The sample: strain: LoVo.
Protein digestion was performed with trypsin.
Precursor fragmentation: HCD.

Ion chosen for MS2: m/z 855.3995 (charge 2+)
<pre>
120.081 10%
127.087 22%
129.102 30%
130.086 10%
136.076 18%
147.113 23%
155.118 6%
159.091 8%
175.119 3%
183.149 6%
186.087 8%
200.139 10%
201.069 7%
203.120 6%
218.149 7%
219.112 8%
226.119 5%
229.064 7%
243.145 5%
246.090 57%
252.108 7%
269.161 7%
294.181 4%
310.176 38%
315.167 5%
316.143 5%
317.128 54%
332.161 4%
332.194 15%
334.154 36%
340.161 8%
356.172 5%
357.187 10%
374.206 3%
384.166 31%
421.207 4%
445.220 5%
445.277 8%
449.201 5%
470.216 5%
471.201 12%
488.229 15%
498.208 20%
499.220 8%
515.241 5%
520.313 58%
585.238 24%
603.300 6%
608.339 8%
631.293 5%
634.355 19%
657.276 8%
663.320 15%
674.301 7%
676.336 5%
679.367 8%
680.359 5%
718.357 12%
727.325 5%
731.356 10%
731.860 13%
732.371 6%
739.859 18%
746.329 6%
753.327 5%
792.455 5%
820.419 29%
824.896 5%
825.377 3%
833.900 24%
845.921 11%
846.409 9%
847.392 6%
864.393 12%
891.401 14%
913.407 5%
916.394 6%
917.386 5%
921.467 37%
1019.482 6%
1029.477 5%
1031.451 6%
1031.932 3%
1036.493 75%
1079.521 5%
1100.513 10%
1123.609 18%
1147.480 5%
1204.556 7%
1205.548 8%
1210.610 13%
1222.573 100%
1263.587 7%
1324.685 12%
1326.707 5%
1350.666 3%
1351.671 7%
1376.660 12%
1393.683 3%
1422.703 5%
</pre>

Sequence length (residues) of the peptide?
14 residues long.

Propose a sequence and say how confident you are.
MNAK[Carbamyl]WDTGENPIYK
Estimated confidence: 99%

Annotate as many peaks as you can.
y1-H2O 129.102, y1-NH3 130.086, immonium Y 136.076, y1 147.113, immonium W 159.091, internal-NA 186.087, b2-NH3 229.064, internal-AK[Carbamyl] 243.145, b2 246.090, y2 310.176, b3 317.128, internal-NAK[Carbamyl] 357.187, internal-PIY 374.206, b4-H2O 470.216, b4-NH3 471.201, b4 488.229, y4 520.313, y5 634.355, b5-NH3 657.276, b5 674.301, y7 820.419, y8 921.467, y9 1036.493, y10-H2O 1204.556, y10-NH3 1205.548, y10 1222.573, y11 1393.683

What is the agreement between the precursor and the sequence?
The calculated m/z is 855.4012, so the error is -2.0 ppm.

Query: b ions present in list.
b2, b3, b4 and b5.